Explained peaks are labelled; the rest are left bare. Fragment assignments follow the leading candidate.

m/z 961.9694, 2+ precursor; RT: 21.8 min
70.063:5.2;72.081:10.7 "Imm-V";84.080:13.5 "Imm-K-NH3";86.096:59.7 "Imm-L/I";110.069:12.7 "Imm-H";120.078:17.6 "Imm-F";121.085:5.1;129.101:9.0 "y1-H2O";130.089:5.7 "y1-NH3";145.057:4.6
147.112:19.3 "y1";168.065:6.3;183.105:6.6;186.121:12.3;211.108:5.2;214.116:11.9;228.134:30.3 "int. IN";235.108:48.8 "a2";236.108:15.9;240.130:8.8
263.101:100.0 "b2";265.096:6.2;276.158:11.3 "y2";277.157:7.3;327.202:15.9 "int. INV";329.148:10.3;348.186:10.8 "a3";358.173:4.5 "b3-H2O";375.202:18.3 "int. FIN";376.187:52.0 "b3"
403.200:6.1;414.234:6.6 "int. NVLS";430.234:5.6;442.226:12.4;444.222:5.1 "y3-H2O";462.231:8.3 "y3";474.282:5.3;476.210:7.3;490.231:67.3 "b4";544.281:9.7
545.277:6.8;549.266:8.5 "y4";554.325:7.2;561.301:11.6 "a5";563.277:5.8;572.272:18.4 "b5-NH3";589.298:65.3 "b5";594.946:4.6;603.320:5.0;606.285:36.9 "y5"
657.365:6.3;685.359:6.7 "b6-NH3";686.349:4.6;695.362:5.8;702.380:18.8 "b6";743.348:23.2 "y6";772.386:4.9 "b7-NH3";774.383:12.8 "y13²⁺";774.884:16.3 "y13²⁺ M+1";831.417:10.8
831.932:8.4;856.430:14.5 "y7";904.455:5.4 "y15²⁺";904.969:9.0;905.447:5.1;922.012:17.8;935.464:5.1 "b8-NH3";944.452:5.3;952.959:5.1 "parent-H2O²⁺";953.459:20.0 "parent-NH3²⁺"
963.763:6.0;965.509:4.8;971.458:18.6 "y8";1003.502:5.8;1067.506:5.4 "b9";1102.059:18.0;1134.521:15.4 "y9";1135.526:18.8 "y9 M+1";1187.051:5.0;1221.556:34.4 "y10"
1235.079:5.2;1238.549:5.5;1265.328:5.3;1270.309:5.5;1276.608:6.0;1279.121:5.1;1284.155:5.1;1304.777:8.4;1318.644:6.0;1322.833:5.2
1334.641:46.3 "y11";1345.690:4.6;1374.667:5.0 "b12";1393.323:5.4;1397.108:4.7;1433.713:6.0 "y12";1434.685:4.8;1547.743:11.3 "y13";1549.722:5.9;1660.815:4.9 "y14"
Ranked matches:
#1 DFINVLSYDLHGSWEK | almost certain
Mods: none; Molecular formula: C89H127N21O27; Calculated monoisotopic mass: 1921.9210 Da; Error: +1.7 ppm; Backbone bonds with an ion: 15 of 15; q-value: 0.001; Specificity: one end was not made by the enzyme; Residues whose order the peaks leave open: none

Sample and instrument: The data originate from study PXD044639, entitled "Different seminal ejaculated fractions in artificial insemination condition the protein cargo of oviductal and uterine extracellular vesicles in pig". Taxonomy: Sus scrofa domesticus. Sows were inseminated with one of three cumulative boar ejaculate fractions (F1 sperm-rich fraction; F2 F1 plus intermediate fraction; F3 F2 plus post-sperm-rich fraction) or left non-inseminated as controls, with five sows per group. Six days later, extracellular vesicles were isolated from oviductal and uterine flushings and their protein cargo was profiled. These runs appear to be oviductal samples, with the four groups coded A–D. The sample: strain: Large White x Landrace crossbred sows; time: day 6 after onset of estrus or insemination; method: Agilent 6550 Q-TOF, reversed-phase C18, positive ESI, auto MS/MS. Cleaved with trypsin. Which fragmentation method? CID.